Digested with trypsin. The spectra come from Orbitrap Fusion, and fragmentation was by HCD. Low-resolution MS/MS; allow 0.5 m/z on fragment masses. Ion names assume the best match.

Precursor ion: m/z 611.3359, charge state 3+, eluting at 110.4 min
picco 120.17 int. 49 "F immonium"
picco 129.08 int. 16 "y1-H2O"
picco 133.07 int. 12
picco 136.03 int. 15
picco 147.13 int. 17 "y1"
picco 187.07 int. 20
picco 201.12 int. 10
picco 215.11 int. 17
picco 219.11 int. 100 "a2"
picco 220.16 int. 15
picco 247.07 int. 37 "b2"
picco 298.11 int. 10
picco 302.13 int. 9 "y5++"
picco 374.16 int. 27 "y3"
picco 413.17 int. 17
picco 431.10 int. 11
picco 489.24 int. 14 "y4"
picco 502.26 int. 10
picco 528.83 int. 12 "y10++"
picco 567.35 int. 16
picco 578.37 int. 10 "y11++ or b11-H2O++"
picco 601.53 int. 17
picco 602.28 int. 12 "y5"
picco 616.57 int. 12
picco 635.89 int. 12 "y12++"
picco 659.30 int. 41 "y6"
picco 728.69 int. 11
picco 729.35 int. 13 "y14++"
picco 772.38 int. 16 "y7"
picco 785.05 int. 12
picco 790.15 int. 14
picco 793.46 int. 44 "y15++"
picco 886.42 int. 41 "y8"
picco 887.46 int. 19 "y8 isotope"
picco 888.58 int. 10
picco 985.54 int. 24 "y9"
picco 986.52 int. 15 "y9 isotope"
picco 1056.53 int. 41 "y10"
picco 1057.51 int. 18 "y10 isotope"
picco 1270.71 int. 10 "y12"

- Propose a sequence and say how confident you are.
  FVESVDVAVNLGIDARK - confident

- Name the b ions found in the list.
  b2.

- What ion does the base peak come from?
  That's a2 at m/z 219.11, in other words the first 2 residues (FV), charge 1+, minus CO.

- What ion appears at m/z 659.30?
  The ion y6 accounts for m/z 659.30: the last 6 residues (GIDARK), charge 1+.